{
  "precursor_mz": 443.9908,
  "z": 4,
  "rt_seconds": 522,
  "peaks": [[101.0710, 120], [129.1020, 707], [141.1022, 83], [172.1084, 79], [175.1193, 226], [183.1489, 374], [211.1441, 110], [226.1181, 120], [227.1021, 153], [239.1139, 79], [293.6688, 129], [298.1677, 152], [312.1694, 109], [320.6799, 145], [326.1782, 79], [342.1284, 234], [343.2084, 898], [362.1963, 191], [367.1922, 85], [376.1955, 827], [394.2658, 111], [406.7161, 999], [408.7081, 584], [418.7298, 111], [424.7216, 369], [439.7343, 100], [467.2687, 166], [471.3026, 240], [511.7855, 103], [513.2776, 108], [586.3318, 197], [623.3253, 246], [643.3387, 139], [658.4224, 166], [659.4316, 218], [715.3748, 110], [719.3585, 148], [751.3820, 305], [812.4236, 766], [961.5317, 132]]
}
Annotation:
immonium Q 101.0710
y3(2+) 172.1084
y1 175.1193
internal PI-CO 183.1489
internal PI 211.1441
internal QP 226.1181
internal PE 227.1021
b2 239.1139
y5(2+) 293.6688
b5(2+) 312.1694
y3-NH3 326.1782
internal PED 342.1284
y3 343.2084
b6-H2O(2+) 367.1922
b6(2+) 376.1955
y7(2+) 406.7161
y14(4+) 418.7298
b7(2+) 424.7216
precursor-NH3(4+) 439.7343
y4 471.3026
y9(2+) 511.7855
internal REVQ 513.2776
y5 586.3318
b5 623.3253
y6 715.3748
b6 751.3820
y7 812.4236
b8 961.5317
Sequences that fit:
1) THREVQPIPEDKPAR | very strong
PTMs: none
Calculated mass: 1771.9329 Da
Precursor mass error: +0.7 ppm
Explained intensity: 72%
Protein: RNA helicase (Amuc_0452, B2UNH8)
Precursor neutral mass: 1771.934 Da

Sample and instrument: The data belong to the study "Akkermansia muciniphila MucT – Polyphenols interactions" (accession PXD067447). Sample: Akkermansia muciniphila ATCC BAA-835. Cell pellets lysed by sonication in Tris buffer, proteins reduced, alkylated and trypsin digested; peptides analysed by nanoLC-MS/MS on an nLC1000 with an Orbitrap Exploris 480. Recorded for this sample: strain: MucT (ATCC BAA-835); material: cells; medium: basal medium; treatment: vehicle control; time: 21 h. Digestion of the proteins employed trypsin. MS2 spectra: HCD, acquired on Orbitrap Exploris 480.